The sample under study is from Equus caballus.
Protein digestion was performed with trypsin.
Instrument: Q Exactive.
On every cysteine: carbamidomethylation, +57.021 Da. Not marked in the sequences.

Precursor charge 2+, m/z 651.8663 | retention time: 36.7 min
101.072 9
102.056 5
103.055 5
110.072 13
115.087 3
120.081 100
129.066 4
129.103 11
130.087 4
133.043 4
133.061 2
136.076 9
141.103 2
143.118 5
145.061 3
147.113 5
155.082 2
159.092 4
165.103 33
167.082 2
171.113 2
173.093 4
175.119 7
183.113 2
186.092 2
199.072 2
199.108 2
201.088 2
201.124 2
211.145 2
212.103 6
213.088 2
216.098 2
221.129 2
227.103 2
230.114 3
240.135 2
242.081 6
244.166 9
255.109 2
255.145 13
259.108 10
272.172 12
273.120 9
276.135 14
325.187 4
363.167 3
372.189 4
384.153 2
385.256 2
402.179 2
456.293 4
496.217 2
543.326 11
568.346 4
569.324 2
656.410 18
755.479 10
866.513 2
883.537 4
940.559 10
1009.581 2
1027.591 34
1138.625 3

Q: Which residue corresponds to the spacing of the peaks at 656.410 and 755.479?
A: The gap amounts to 99.069; the matching residue is valine (V) at residue mass 99.068.

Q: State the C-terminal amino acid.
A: Arginine (R).

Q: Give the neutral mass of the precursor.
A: Mass (neutral) 1301.718 Da, computed as (m/z − 1.00728) × 2.

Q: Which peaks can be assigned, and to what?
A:
101.072 Q immonium
120.081 F immonium
145.061 int. SG
175.119 y1
183.113 int. LS-H2O
201.124 int. LS
211.145 int. LP
216.098 int. QS
255.109 int. QSG-H2O
255.145 y2-NH3
259.108 b2-NH3
272.172 y2
273.120 int. QSG
276.135 b2
363.167 b3
372.189 int. SGQV
385.256 y3
402.179 b4-H2O
456.293 y4
543.326 y5
569.324 y11-H2O^2+
656.410 y6
755.479 y7
866.513 y8-NH3
883.537 y8
940.559 y9
1009.581 y10-H2O
1027.591 y10
1138.625 y11-NH3

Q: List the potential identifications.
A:
1. FQSGQVLSALPR, probability 0.99